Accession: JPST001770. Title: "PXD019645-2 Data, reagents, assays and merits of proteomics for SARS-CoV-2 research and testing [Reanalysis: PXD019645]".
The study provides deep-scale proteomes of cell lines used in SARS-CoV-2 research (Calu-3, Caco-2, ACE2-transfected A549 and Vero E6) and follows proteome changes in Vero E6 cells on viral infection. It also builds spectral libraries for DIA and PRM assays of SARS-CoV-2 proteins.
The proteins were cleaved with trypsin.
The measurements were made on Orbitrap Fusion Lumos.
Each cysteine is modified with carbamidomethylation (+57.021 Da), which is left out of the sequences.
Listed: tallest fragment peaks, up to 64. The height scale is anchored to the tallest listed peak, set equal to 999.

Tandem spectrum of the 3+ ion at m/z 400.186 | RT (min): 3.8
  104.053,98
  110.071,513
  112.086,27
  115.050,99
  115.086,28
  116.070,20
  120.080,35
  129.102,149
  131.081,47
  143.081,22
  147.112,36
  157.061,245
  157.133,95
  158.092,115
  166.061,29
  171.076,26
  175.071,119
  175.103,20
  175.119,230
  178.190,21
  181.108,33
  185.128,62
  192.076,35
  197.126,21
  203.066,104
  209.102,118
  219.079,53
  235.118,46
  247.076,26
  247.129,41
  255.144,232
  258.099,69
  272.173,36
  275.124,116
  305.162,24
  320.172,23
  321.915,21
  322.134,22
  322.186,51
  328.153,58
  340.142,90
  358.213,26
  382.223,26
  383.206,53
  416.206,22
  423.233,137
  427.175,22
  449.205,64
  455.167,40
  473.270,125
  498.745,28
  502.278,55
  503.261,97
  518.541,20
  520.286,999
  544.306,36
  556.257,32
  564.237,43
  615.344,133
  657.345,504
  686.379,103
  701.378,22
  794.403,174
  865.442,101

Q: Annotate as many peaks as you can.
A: 175.12 is y1 +R; 322.19 is y2 +F; 423.23 is y3 +T; 520.29 is y4 +P; 657.35 is y5 +H; 794.40 is y6 +H; 865.44 is y7 +A; 498.75 is y8^2 +M; 556.26 is y9^2 +D; 203.07 is b2 +SD; 158.09 is y1-NH3; 305.16 is y2-NH3; 502.28 is y4-H2O; 503.26 is y4-NH3; 320.17 is y5-H2O^2; 175.07 is a2; 181.11 is internal AH-CO; 209.10 is internal AH; 219.08 is internal DM-CO; 235.12 is internal HP; 247.08 is internal DM; 247.13 is internal HH-CO; 275.12 is internal HH; 340.14 is internal MAH; 455.17 is internal DMAH; 104.05 is imm(M); 110.07 is imm(H); 112.09 is imm(R-NH3); 120.08 is imm(F)

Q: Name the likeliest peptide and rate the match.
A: SDMAHHPTFR
Probability: 0.99

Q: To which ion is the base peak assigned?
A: It is y4 at m/z 520.286: the last 4 residues (PTFR), charge 1+.